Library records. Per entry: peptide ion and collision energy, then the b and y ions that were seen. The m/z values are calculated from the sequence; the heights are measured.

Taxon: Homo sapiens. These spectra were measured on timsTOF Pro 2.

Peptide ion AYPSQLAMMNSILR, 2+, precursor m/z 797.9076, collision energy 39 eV
602.362	100	y5
660.335	57	b6
733.403	97	y6
864.443	49	y7
935.480	42	y8
1048.564	40	y9
1176.623	88	y10
1360.708	78	y12

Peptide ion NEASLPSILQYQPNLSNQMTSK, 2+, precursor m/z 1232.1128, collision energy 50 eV
515.246	89	b5
594.292	76	y5
708.334	95	y6
812.415	85	b8
1119.546	100	y10
1538.727	85	y13

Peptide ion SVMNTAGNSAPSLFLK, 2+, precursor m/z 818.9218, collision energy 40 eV
260.197	52	y2
407.265	68	y3
432.191	63	b4
533.239	83	b5
604.276	44	b6
607.381	57	y5
661.297	57	b7
704.434	100	y6
775.340	50	b8
862.372	81	b9
862.503	20	y8
933.409	60	b10
976.546	57	y9
1030.462	54	b11
1033.568	72	y10
1104.605	48	y11
1205.652	45	y12
1230.578	36	b13

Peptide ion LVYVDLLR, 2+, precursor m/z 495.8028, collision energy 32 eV
288.203	24	y2
376.223	17	b3
401.287	32	y3
516.314	38	y4
590.318	16	b5
615.382	67	y5
703.403	22	b6
778.446	100	y6
877.514	14	y7

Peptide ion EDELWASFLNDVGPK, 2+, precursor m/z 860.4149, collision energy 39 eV
245.077	29	b2
301.187	16	y3
374.119	89	b3
400.255	50	y4
487.203	100	b4
515.282	29	y5
629.325	25	y6
673.283	74	b5
742.409	24	y7
744.320	17	b6
831.352	20	b7
889.478	48	y8
976.510	16	y9
1047.547	42	y10
1205.547	20	b10
1233.626	23	y11
1346.710	24	y12

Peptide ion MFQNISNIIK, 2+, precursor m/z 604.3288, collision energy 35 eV
260.197	47	y2
279.116	43	b2
373.281	52	y3
407.175	42	b3
487.324	27	y4
521.218	66	b4
574.356	100	y5
634.302	33	b5
687.440	54	y6
801.483	60	y7
929.541	60	y8
948.461	43	b8
1076.610	28	y9

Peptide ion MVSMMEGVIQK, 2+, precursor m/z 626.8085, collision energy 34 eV
231.116	30	b2
318.148	24	b3
388.255	34	y3
449.189	24	b4
544.345	33	y5
580.229	19	b5
673.388	38	y6
804.428	30	y7
935.469	21	y8
978.446	11	b9
1022.501	100	y9
1121.569	11	y10

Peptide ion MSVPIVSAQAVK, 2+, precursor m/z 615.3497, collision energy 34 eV
219.080	20	b2
317.218	16	y3
318.148	14	b3
415.201	6	b4
445.277	21	y4
516.314	17	y5
528.285	10	b5
603.346	25	y6
702.414	100	y7
714.385	13	b7
815.499	13	y8
912.551	41	y9
1011.620	10	y10
1098.652	8	y11

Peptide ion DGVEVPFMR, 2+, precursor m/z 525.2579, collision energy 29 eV
272.124	29	b3
401.167	47	b4
500.235	31	b5
550.281	40	y4
597.288	33	b6
649.349	100	y5
744.356	27	b7
778.392	90	y6

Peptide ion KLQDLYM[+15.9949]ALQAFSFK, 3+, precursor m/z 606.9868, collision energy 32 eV
381.213	78	y3
528.282	71	y4
598.356	72	b5
599.319	91	y5
727.377	50	y6
761.419	46	b6
840.461	51	y7
908.455	100	b7
979.492	68	b8

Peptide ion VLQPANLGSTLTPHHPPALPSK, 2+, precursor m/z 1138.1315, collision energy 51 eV
331.198	100	y3
509.308	60	b5
709.424	63	y7
736.435	75	b7
1080.595	69	y10
1181.643	41	y11